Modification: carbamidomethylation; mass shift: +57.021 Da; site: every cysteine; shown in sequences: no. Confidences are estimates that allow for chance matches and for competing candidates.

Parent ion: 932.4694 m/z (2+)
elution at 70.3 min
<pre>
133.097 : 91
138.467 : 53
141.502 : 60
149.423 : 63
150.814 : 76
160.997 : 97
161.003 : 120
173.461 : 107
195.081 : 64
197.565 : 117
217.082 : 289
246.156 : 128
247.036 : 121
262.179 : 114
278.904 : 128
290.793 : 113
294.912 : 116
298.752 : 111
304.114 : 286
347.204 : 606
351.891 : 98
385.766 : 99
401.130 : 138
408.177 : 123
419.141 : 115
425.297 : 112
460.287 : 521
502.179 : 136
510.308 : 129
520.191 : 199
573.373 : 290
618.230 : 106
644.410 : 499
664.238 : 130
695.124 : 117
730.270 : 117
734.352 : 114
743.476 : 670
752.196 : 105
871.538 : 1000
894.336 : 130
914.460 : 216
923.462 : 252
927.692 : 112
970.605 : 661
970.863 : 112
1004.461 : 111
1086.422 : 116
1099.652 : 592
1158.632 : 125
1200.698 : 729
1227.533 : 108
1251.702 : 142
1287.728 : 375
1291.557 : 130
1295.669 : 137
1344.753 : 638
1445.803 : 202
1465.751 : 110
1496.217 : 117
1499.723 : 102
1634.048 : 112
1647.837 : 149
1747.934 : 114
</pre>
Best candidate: SESDTGSTEVQVALLTAR
Probability correct: 99%
Other contenders: none in contention
Modified residues: none
Theoretical neutral mass: 1862.9222 Da
Matched intensity: 68%
Backbone bonds with an ion: 15 of 17
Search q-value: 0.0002
Measured neutral mass: 1862.924 Da
Stretches of unproven order: S1-E2, A17-R18
Identified fragments: y2 = 246.156, y3 = 347.204, y4 = 460.287, y5 = 573.373, y6 = 644.410, y7 = 743.476, y8 = 871.538, y9 = 970.605, y10 = 1099.652, y11 = 1200.698, y12 = 1287.728, y13 = 1344.753, y14 = 1445.803, y16 = 1647.837, b2 = 217.082, b3 = 304.114, b4 = 419.141, b5 = 520.191, b7 = 664.238, b9 = 894.336, b13 = 1291.557, b4-H2O = 401.130, b5-H2O = 502.179, b15-H2O = 1499.723, parent-H2O++ = 923.462

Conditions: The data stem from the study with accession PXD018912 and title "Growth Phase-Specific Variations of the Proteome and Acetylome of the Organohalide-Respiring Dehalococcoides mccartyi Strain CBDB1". Species of origin: Dehalococcoides mccartyi CBDB1. Recorded for this sample: strain: CBDB1; material: cells; medium: carbonate-buffered synthetic medium with acetate, hydrogen and 1,2,3-trichlorobenzene. Digestion was done with trypsin.